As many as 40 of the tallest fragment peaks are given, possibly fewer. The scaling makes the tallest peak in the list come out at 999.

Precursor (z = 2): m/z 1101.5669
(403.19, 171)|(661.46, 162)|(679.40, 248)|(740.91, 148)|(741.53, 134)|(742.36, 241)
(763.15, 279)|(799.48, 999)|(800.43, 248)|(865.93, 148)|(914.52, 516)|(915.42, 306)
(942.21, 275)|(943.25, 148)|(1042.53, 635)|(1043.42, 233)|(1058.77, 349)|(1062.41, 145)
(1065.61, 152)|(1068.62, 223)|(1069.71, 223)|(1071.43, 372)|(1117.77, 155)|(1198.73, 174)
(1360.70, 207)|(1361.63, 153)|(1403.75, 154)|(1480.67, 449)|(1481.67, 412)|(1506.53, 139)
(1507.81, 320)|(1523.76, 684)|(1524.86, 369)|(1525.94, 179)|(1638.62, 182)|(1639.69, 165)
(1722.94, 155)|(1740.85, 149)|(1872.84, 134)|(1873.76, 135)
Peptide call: YLSVTDPDLLK(+43.01)DGPELDIR, 0.40
Neutral mass: 2201.119 Da
Peak annotations:
(403.19, 171) (y_3+)|(661.46, 162) (b_6-H2O+)|(679.40, 248) (b_6+)|(740.91, 148) (n/a)|(741.53, 134) (n/a)|(742.36, 241) (y_6+)
(763.15, 279) (n/a)|(799.48, 999) (y_7+)|(800.43, 248) (y_7+ 13C)|(865.93, 148) (n/a)|(914.52, 516) (y_8+)|(915.42, 306) (y_8+ 13C)
(942.21, 275) (n/a)|(943.25, 148) (n/a)|(1042.53, 635) (n/a)|(1043.42, 233) (n/a)|(1058.77, 349) (n/a)|(1062.41, 145) (n/a)
(1065.61, 152) (n/a)|(1068.62, 223) (y_9-NH3+)|(1069.71, 223) (n/a)|(1071.43, 372) (n/a)|(1117.77, 155) (b_10+)|(1198.73, 174) (y_10+)
(1360.70, 207) (n/a)|(1361.63, 153) (n/a)|(1403.75, 154) (b_12+)|(1480.67, 449) (n/a)|(1481.67, 412) (n/a)|(1506.53, 139) (n/a)
(1507.81, 320) (n/a)|(1523.76, 684) (y_13+)|(1524.86, 369) (y_13+ 13C)|(1525.94, 179) (n/a)|(1638.62, 182) (y_14+)|(1639.69, 165) (y_14+ 13C)
(1722.94, 155) (y_15-NH3+)|(1740.85, 149) (n/a)|(1872.84, 134) (n/a)|(1873.76, 135) (n/a)

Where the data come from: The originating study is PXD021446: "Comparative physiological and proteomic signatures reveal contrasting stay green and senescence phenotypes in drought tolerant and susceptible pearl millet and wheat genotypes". Organisms in this study: Triticum aestivum and [Pennisetum] glaucum subsp. monodii. Recorded for this sample: extract: total protein, SDS-PAGE pre-fractionated, in-gel tryptic digest. Peptides were generated by digestion with trypsin. Spectra from LTQ Orbitrap Elite, fragmentation method CID. Fragment masses are of low resolution, good to about 0.5 m/z.